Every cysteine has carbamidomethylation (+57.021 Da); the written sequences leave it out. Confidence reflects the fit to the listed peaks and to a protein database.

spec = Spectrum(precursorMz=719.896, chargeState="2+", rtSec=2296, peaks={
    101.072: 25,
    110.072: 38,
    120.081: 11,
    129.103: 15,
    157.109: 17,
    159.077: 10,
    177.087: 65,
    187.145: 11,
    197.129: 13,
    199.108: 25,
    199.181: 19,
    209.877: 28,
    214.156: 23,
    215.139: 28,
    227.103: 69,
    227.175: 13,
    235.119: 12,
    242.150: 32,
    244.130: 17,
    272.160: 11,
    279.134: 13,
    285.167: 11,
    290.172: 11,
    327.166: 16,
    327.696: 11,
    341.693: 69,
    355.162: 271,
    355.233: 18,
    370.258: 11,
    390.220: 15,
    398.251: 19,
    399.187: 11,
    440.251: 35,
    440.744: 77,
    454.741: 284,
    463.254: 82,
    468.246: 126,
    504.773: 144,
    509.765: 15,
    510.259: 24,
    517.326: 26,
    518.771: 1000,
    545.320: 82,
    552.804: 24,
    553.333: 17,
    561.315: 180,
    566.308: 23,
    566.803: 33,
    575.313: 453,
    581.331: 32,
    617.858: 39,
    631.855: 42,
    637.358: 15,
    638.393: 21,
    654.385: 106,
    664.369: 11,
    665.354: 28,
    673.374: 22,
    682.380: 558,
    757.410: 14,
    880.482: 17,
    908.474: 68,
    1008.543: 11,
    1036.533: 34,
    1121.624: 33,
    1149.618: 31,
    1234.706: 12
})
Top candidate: RQLFHPEQLITG
Chance of being right: 0.99
PTMs: none; Chemical formula: C65H103N19O18; Calculated mass: 1437.7728 Da; Matched intensity: 82%; Backbone bonds with an ion: 9 of 11; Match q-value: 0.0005; Specificity: one end was not made by the enzyme
Peaks accounted for: immonium Q (101.072), immonium H (110.072), immonium F (120.081), y2-H2O (159.077), y2 (177.087), int. IT-CO (187.145), int. IT-H2O (197.129), int. PE-CO (199.108), int. LI-CO (199.181), int. QL-CO (214.156), int. IT (215.139), int. PE (227.103), int. LI (227.175), int. HP (235.119), int. QL (242.150), y3-H2O (272.160), b2 (285.167), y3 (290.172), int. PEQ (355.162), int. QLI (355.233), a3 (370.258), b6²⁺ (390.220), b3 (398.251), b7²⁺ (454.741), int. PEQL (468.246), b8-H2O²⁺ (509.765), b8-NH3²⁺ (510.259), a4 (517.326), b8²⁺ (518.771), b4 (545.320), b9-H2O²⁺ (566.308), b9-NH3²⁺ (566.803), b9²⁺ (575.313), int. PEQLI (581.331), b10²⁺ (631.855), a5 (654.385), b5-H2O (664.369), b5-NH3 (665.354), b11-H2O²⁺ (673.374), b5 (682.380), y7 (757.410), a7 (880.482), b7 (908.474), a8 (1008.543), b8 (1036.533), a9 (1121.624), b9 (1149.618)

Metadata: Species of origin: Macrostomum lignano. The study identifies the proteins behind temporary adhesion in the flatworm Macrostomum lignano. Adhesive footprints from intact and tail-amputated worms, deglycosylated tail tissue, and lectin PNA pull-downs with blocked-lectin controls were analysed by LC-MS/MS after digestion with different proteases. Recorded for this sample: strain: DV1; material: tail tissue; extract: deglycosylated. Proteins were cut into peptides with Lys-N. How were the spectra acquired? On Q Exactive, using HCD.